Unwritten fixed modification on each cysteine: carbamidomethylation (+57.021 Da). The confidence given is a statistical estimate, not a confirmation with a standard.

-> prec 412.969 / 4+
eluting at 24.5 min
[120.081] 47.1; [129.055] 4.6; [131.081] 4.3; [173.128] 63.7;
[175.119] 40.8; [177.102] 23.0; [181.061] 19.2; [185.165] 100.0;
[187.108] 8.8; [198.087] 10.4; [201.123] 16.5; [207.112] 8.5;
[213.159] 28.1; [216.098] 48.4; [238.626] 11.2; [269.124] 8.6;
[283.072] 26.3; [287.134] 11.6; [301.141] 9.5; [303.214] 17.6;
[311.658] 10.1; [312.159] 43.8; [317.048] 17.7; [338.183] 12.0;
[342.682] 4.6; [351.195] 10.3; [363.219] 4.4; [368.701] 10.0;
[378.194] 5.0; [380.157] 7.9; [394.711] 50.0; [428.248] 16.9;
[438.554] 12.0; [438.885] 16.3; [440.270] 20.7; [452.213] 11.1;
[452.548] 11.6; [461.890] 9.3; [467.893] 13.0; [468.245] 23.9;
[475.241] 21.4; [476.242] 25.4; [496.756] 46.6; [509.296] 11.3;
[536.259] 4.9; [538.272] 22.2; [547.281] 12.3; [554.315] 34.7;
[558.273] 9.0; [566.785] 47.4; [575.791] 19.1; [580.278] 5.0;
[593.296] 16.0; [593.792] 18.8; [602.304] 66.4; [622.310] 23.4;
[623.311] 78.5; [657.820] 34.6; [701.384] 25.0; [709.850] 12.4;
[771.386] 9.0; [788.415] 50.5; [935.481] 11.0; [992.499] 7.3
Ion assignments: y1 = 175.119, y2 = 303.214, y3 = 440.270, y4 = 554.315, y5 = 701.384, y5²⁺ = 351.195, y6 = 788.415, y6²⁺ = 394.711, y7 = 935.481, y7²⁺ = 468.245, y8 = 992.499, y8²⁺ = 496.756, y9²⁺ = 547.281, y10²⁺ = 575.791, b2 = 213.159, b4 = 428.248, y5-NH3²⁺ = 342.682, y6-NH3 = 771.386, y9-H2O²⁺ = 538.272, y10-H2O²⁺ = 566.785, y11-H2O²⁺ = 602.304, y13-H2O²⁺ = 709.850, a2 = 185.165, internal-VS = 187.108, internal-SQ-H2O = 198.087, internal-SQ = 216.098, internal-SQA-H2O = 269.124, internal-SQA = 287.134, immonium F = 120.081
Candidate: LVSQAGTGFSFNHKR
Conf.: almost certain
Other possibilities: none found
Modifications: none
Calculated mass: 1647.8481 Da
Matched intensity: 57%
Bonds covered: 12 of 14
Observed mass: 1647.847 Da
Order not fixed by the main ion series: L1-V2, S3-Q4

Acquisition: The proteins had been digested by trypsin. The measurements used Orbitrap Fusion Lumos as the mass spectrometer and HCD for fragmentation.